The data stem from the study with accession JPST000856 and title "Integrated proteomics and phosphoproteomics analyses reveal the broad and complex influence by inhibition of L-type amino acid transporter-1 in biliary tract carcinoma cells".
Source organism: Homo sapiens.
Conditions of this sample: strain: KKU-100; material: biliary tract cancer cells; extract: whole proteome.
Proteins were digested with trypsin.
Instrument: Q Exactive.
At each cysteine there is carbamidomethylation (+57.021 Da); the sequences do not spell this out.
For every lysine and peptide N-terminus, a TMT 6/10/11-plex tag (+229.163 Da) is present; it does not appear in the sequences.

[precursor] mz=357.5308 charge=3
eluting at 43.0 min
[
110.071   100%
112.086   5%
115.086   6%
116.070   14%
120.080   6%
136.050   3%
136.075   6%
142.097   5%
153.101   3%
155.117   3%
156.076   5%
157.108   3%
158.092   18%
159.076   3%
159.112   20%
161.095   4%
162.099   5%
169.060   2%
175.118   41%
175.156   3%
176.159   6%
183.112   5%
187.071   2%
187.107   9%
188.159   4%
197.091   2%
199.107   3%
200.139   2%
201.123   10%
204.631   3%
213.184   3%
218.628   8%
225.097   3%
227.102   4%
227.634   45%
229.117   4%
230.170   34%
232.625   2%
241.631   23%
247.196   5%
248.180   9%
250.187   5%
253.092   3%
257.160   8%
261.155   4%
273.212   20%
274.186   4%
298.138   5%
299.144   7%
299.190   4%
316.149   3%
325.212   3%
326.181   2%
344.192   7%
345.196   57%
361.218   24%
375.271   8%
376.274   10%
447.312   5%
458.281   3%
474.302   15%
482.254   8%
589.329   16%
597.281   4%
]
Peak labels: imm H (110.071); imm R-NH3 (112.086); y1-H2O (157.108); y1-NH3 (158.092); internal-SV-CO (159.112); y1 (175.118); internal-LS-H2O (183.112); internal-SV (187.107); internal-LS (201.123); internal-HD-CO (225.097); internal-DL (229.117); whole tag (230.170); b2-H2O²⁺ (232.625); b2²⁺ (241.631); internal-HD (253.092); y2-NH3 (257.160); y2 (274.186); internal-DLS-H2O (298.138); b3²⁺ (299.144); internal-DLS (316.149); y3-NH3 (344.192); b1 (345.196); y3 (361.218); y4 (474.302); b2 (482.254); y5 (589.329); b3 (597.281)
Candidate: N(+0.98)HDLSVR [secure]
Mods: deamidation on N1
Formula: C42[13C]4H76N13[15N]O15
Precursor mass error: -1.3 ppm
From protein: Actin-histidine N-methyltransferase (SETD3, Q86TU7)
Location: 454-460
Taxon: Homo sapiens
Residues the ladder does not order: none